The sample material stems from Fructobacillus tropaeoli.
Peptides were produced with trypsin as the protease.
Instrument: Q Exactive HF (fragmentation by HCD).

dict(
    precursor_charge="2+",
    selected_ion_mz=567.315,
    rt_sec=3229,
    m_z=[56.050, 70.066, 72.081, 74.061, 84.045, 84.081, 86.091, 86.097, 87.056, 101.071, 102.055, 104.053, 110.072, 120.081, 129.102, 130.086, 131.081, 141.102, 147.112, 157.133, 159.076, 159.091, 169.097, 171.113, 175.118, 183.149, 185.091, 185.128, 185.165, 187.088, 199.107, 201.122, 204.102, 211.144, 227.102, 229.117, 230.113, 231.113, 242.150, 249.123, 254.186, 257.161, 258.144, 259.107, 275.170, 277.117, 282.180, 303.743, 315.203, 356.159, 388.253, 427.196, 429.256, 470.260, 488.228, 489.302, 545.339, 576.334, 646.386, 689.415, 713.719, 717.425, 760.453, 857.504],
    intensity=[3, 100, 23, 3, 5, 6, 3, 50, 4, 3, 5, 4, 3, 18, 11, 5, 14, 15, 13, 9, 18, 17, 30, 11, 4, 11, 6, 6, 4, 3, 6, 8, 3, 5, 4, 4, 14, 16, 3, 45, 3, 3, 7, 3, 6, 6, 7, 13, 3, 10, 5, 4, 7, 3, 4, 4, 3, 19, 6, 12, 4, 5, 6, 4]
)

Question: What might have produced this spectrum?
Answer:
1. EFPAISTLQK (very strong)

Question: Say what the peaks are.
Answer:
| m/z | ion |
|---|---|
| 70.066 | P immonium |
| 74.061 | T immonium |
| 84.045 | E-H2O immonium |
| 84.081 | K-NH3 immonium |
| 86.097 | L/I immonium |
| 101.071 | Q immonium |
| 102.055 | a1 |
| 120.081 | F immonium |
| 129.102 | y1-H2O |
| 130.086 | y1-NH3 |
| 141.102 | int PA-CO |
| 147.112 | y1 |
| 157.133 | int AI-CO |
| 169.097 | int PA |
| 185.128 | int AI |
| 201.122 | int IS |
| 242.150 | int LQ |
| 249.123 | a2 |
| 257.161 | y2-H2O |
| 258.144 | y2-NH3 |
| 259.107 | b2-H2O |
| 275.170 | y2 |
| 277.117 | b2 |
| 282.180 | int PAI |
| 356.159 | b3-H2O |
| 388.253 | y3 |
| 427.196 | b4-H2O |
| 429.256 | y8++ |
| 470.260 | int PAIST |
| 489.302 | y4 |
| 576.334 | y5 |
| 689.415 | y6 |
| 760.453 | y7 |
| 857.504 | y8 |